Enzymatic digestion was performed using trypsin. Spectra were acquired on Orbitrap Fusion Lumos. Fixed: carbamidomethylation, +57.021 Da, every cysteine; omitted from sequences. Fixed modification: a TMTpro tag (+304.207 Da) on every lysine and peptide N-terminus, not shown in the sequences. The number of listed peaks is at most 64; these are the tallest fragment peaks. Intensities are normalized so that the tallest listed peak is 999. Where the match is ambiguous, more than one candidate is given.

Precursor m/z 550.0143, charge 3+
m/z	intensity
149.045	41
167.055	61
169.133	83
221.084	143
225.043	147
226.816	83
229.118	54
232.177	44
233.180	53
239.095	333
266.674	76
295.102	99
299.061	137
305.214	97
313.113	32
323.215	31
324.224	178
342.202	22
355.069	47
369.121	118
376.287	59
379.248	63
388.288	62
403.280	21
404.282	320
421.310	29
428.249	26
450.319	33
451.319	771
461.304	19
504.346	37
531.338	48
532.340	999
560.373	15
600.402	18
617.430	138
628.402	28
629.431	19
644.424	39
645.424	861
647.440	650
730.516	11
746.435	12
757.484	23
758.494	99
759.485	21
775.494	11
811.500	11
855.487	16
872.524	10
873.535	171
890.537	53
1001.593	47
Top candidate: VQIIDQPVK
Conf.: almost certain
Could also be: n/a
Modified residues: only the fixed ones; Monoisotopic mass: 1647.0216 Da; Precursor error: -0.3 ppm; Matched intensity: 68%; Measured neutral mass: 1647.021 Da
Assignments:
ion	m/z
y1	451.319
y3	647.440
y3++	324.224
y4	775.494
b1	404.282
b2	532.340
b3	645.424
b5	873.535
b6	1001.593
y3-H2O	629.431
y4-H2O	757.484
b3-NH3	628.402
a1	376.287
a2	504.346
a3	617.430
internal-ID	229.118
internal-IID	342.202
tag ion	305.214